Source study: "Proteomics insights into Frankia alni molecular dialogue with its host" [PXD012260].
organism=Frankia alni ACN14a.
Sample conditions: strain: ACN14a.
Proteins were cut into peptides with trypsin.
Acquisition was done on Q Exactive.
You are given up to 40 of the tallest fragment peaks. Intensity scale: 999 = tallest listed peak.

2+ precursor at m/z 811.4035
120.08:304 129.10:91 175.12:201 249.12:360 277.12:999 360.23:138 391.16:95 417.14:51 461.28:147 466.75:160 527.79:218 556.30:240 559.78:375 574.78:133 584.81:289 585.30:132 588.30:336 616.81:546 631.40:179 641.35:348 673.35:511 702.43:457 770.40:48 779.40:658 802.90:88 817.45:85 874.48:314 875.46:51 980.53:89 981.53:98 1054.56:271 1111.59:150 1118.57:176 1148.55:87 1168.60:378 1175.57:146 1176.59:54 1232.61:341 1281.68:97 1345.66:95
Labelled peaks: 360.23 (y3), 461.28 (y4), 631.40 (y6), 702.43 (y7), 817.45 (y8), 874.48 (y9), 1118.57 (y11), 559.78 (y11++), 1175.57 (y12), 588.30 (y12++), 1232.61 (y13), 616.81 (y13++), 1345.66 (y14), 673.35 (y14++), 277.12 (b2), 129.10 (y1-H2O), 1054.56 (y11-CH4SO), 527.79 (y11-CH4SO++), 1111.59 (y12-CH4SO), 556.30 (y12-CH4SO++), 1168.60 (y13-CH4SO), 584.81 (y13-CH4SO++), 641.35 (y14-CH4SO++), 249.12 (a2), 779.40 (prec-CH4SO++), 802.90 (prec-NH3++), 417.14 (PM[+15.9949]GD internal), 120.08 (Imm-F)
Call: FEIGGPM[+15.9949]GDAGLTGRK
How sure: 0.99
Other contenders: none in contention
Mods: oxidation on M7
Chemical formula: C69H112N20O23S
Theoretical neutral mass: 1620.7930 Da
Error: -0.3 ppm
Cleavages seen: 10 of 15
From protein: S-adenosylmethionine synthase (metK, Q0RF87)
Organism: Frankia alni
Measured neutral mass: 1620.792 Da